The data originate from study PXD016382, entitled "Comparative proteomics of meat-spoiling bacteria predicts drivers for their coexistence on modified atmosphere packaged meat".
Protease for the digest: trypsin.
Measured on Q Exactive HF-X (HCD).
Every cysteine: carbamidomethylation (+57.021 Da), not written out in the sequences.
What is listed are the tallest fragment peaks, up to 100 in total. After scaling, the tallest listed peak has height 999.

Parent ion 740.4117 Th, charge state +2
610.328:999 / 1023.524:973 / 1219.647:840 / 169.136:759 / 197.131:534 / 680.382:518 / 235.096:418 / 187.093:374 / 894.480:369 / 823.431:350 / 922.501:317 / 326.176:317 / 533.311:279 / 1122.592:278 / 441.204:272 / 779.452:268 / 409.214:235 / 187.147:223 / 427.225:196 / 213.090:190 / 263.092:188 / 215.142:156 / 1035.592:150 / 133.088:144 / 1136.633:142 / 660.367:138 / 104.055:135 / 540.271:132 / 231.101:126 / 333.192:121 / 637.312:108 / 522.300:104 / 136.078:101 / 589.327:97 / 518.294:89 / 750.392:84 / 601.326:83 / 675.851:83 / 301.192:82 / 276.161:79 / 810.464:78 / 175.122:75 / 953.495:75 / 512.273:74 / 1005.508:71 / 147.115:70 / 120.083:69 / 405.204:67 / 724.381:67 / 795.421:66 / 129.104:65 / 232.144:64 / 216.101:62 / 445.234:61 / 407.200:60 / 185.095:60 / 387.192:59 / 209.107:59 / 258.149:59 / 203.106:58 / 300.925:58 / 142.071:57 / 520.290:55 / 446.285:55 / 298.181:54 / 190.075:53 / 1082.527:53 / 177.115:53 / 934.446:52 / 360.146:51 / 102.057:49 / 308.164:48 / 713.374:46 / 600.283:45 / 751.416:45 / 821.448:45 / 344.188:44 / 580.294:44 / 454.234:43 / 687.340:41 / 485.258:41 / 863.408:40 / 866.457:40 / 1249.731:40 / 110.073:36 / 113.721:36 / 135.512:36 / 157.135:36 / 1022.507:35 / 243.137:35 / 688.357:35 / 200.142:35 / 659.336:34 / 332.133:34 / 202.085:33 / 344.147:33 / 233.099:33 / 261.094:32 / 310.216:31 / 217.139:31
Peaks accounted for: 147.115 y1 | 276.161 y2 | 405.204 y3 | 589.327 y5 | 660.367 y6 | 823.431 y7 | 922.501 y8 | 1035.592 y9 | 518.294 y9²⁺ | 1136.633 y10 | 1249.731 y11 | 231.101 b2 | 344.188 b3 | 445.234 b4 | 129.104 y1-H2O | 258.149 y2-H2O | 387.192 y3-H2O | 213.090 b2-H2O | 326.176 b3-H2O | 427.225 b4-H2O | 102.057 a1 | 203.106 a2 | 136.078 imm Y
Peptide call: ETLTLVYAALEEK [99%]
Modifications: none
Calculated monoisotopic mass: 1478.7868 Da
Mass error: +14.9 ppm
Share of listed intensity explained: 20%
Protein: UPF0297 protein CKN69_11375 (CKN69_11375, A0A2R8A0Z0)
Residues: 22-34
Observed mass: 1478.809 Da
Likely interfering peptide: AHASNVGIASNLESAAGFLMEK, 3+, precursor 739.71. Ions: 209.107 b2 | 407.200 y3 | 520.290 y4 | 580.294 b6 | 637.312 b7 | 724.381 y6 | 795.421 y7 | 866.457 y8 | 953.495 y9 | 1082.527 y10